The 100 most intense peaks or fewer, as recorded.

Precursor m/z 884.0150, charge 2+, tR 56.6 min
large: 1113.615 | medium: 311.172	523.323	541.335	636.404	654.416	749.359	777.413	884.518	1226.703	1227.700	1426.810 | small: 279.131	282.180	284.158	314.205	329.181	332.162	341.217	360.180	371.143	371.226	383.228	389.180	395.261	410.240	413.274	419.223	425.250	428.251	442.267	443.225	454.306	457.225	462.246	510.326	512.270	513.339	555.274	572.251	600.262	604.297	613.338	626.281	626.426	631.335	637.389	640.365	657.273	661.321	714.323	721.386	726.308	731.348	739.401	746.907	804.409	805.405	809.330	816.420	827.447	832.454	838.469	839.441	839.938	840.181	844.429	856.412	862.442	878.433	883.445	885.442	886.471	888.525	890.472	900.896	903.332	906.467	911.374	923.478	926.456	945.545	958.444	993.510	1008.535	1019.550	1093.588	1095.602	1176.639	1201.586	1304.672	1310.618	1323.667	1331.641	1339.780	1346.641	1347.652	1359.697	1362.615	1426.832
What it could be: {"VLQSLIPIVDQSVVEK": "90%"}
Monoisotopic mass: 1766.0190 Da
Mass error: -2.0 ppm
Share of listed intensity explained: 49%
Cleavages seen: 5 of 15
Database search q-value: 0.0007
Precursor neutral mass: 1766.015 Da
Labelled peaks:
| m/z | ion |
|---|---|
| 1113.615 | y10 |
| 654.416 | b6 |
| 541.335 | b5 |
| 1227.700 | y11 isotope |
| 523.323 | b5-H2O |
| 1226.703 | y11 |
| 311.172 | int LQS-H2O |
| 1426.810 | y13 |
| 636.404 | b6-H2O |
| 341.217 | b3 |
| 513.339 | a5 |
| 410.240 | b4-H2O |
| 329.181 | int LQS |
| 442.267 | int LQSL |
| 804.409 | y7 |
| 805.405 | y7 isotope |
| 428.251 | b4 |
| 626.426 | a6 |
| 314.205 | int SLI |
| 1339.780 | y12 |
| 1095.602 | y10-H2O |
| 637.389 | b6-NH3 |

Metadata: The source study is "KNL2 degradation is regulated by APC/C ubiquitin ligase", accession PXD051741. Source organism: Arabidopsis thaliana. Conditions of this sample: extract: IgG bead affinity purification, in-gel tryptic digest. The enzyme used for digestion was trypsin. The mass spectrometer was maXis.